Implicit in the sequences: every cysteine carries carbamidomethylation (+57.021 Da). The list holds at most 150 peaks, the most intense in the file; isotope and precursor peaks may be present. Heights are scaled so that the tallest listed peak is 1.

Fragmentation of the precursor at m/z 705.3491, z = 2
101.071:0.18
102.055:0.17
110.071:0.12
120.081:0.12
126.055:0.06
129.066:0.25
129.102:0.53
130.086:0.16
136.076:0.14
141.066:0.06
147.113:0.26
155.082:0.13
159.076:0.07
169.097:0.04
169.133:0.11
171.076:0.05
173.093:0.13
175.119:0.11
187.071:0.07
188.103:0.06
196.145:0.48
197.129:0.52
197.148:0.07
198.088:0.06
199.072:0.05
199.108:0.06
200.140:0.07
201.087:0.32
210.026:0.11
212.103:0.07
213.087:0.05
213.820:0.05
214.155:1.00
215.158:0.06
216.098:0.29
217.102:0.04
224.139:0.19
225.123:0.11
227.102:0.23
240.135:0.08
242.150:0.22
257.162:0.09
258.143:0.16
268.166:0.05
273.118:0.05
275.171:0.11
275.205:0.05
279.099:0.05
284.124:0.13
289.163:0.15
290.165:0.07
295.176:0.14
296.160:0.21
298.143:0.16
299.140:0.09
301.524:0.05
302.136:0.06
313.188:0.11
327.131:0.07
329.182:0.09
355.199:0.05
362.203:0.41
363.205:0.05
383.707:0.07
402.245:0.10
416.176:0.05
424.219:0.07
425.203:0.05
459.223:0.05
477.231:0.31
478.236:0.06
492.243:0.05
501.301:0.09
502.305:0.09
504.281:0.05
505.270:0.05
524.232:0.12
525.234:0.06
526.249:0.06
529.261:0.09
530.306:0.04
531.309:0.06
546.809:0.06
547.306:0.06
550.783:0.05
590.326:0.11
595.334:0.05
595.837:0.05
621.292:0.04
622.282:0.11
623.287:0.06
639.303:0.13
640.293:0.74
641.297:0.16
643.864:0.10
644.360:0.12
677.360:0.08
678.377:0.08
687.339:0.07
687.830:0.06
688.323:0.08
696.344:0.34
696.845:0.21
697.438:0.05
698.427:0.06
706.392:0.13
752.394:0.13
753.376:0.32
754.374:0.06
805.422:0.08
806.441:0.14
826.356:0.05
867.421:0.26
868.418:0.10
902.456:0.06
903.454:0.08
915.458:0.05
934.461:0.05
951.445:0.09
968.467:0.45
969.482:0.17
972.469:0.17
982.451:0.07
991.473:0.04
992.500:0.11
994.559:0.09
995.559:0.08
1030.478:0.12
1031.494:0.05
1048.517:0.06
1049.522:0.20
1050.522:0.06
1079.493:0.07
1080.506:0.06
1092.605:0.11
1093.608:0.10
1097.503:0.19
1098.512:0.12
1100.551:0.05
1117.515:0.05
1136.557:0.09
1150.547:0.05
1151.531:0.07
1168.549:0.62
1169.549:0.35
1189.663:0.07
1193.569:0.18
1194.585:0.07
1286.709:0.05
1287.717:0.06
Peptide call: QIAETNIYDSQK
Estimated confidence: very high, 99%
Modified residues: none
Molecular formula: C60H96N16O23
Calculated monoisotopic mass: 1408.6834 Da
Error: +0.2 ppm
Matched intensity: 57%
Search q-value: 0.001
Specificity: one end was not made by the enzyme
Order not fixed by the main ion series: Q1-I2
Annotated peaks: 147.113: y1, 275.171: y2, 362.203: y3, 477.231: y4, 640.293: y5, 753.376: y6, 867.421: y7, 968.467: y8, 1097.503: y9, 1168.549: y10, 242.150: b2, 313.188: b3, 129.102: y1-H2O, 130.086: y1-NH3, 257.162: y2-H2O, 258.143: y2-NH3, 459.223: y4-H2O, 622.282: y5-H2O, 951.445: y8-NH3, 1079.493: y9-H2O, 1150.547: y10-H2O, 1151.531: y10-NH3, 224.139: b2-H2O, 225.123: b2-NH3, 295.176: b3-H2O, 296.160: b3-NH3, 424.219: b4-H2O, 425.203: b4-NH3, 526.249: b5-NH3, 639.303: b6-H2O, 752.394: b7-H2O, 915.458: b8-H2O, 1030.478: b9-H2O, 1117.515: b10-H2O, 101.071: a1, 214.155: a2, 696.344: parent-H2O^2, 173.093: internal AE-CO, 188.103: internal TN-CO, 198.088: internal TN-H2O, 201.087: internal AE, 216.098: internal TN, 279.099: internal YD, 284.124: internal AET-H2O, 302.136: internal AET, 329.182: internal TNI, 416.176: internal AETN, 492.243: internal TNIY, 102.055: imm(E), 136.076: imm(Y), 215.158: a2 13C, 217.102: internal TN 13C, 363.205: y3 13C, 478.236: y4 13C, 623.287: y5-H2O 13C, 641.297: y5 13C, 696.845: parent-H2O^2 13C, 754.374: y6 13C, 868.418: y7 13C, 1080.506: y9-H2O 13C, 1098.512: y9 13C, 1169.549: y10 13C

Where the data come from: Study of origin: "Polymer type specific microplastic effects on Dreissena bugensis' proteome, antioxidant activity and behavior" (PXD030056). Organism: Dreissena rostriformis bugensis. Sample conditions: material: digestive gland. The proteins underwent trypsin digestion. Acquired on Q Exactive HF-X.